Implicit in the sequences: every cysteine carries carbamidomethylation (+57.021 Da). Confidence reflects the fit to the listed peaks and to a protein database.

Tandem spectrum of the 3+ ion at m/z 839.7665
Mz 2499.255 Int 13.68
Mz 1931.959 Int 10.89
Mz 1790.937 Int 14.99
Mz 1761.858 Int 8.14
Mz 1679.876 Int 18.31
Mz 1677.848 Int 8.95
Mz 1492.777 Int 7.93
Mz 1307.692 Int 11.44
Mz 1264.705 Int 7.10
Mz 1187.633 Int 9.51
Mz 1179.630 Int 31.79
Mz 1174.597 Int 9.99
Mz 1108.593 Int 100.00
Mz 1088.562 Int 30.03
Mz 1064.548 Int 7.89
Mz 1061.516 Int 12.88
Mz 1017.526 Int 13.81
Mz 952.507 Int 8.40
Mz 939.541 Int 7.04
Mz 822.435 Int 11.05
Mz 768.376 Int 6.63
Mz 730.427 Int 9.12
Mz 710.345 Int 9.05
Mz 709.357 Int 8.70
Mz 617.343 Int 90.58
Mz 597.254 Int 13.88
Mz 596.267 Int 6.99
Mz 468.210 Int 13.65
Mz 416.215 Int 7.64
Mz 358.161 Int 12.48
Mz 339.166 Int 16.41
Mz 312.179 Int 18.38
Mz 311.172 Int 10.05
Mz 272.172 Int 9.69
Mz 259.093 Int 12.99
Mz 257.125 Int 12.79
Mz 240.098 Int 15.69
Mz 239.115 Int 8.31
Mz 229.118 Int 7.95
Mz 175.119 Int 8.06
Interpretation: QQVEEIIGQGQQAPSGHIPFTPR (99%)
Explained intensity: 71% | Backbone bonds with an ion: 12 of 22 | From protein: ATP-dependent Clp protease ATP-binding subunit ClpC1 (clpC4, A0ABY3Z1N9) | Location: 61-83 | Observed mass: 2516.278 Da
Assigned peaks:
Mz 2499.255 Int 13.68 (?)
Mz 1931.959 Int 10.89 (?)
Mz 1790.937 Int 14.99 (y17)
Mz 1761.858 Int 8.14 (?)
Mz 1679.876 Int 18.31 (?)
Mz 1677.848 Int 8.95 (y16)
Mz 1492.777 Int 7.93 (y14)
Mz 1307.692 Int 11.44 (y12)
Mz 1264.705 Int 7.10 (?)
Mz 1187.633 Int 9.51 (?)
Mz 1179.630 Int 31.79 (y11)
Mz 1174.597 Int 9.99 (?)
Mz 1108.593 Int 100.00 (y10)
Mz 1088.562 Int 30.03 (?)
Mz 1064.548 Int 7.89 (b10-H2O)
Mz 1061.516 Int 12.88 (?)
Mz 1017.526 Int 13.81 (?)
Mz 952.507 Int 8.40 (y18²⁺)
Mz 939.541 Int 7.04 (?)
Mz 822.435 Int 11.05 (b7-H2O)
Mz 768.376 Int 6.63 (?)
Mz 730.427 Int 9.12 (y6)
Mz 710.345 Int 9.05 (b6-NH3)
Mz 709.357 Int 8.70 (b6-H2O)
Mz 617.343 Int 90.58 (y5)
Mz 597.254 Int 13.88 (b5-NH3)
Mz 596.267 Int 6.99 (b5-H2O)
Mz 468.210 Int 13.65 (b4-NH3)
Mz 416.215 Int 7.64 (?)
Mz 358.161 Int 12.48 (VEE internal)
Mz 339.166 Int 16.41 (b3-NH3)
Mz 312.179 Int 18.38 (?)
Mz 311.172 Int 10.05 (?)
Mz 272.172 Int 9.69 (y2)
Mz 259.093 Int 12.99 (EE internal)
Mz 257.125 Int 12.79 (b2)
Mz 240.098 Int 15.69 (b2-NH3)
Mz 239.115 Int 8.31 (b2-H2O)
Mz 229.118 Int 7.95 (VE internal)
Mz 175.119 Int 8.06 (y1)

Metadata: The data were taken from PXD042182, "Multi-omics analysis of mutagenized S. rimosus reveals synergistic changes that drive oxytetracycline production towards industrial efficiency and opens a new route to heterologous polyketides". The sample analysed here came from Streptomyces rimosus subsp. rimosus. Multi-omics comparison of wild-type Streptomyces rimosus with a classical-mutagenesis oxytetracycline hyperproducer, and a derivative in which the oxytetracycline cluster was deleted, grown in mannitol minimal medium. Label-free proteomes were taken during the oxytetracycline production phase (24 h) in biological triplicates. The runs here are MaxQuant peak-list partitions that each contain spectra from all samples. Experimental condition: material: cells. Digestion enzyme: trypsin. The mass spectrometer used for acquisition was Q Exactive HF. Where isotope peaks gave a fragment's charge, it was converted to its singly charged m/z.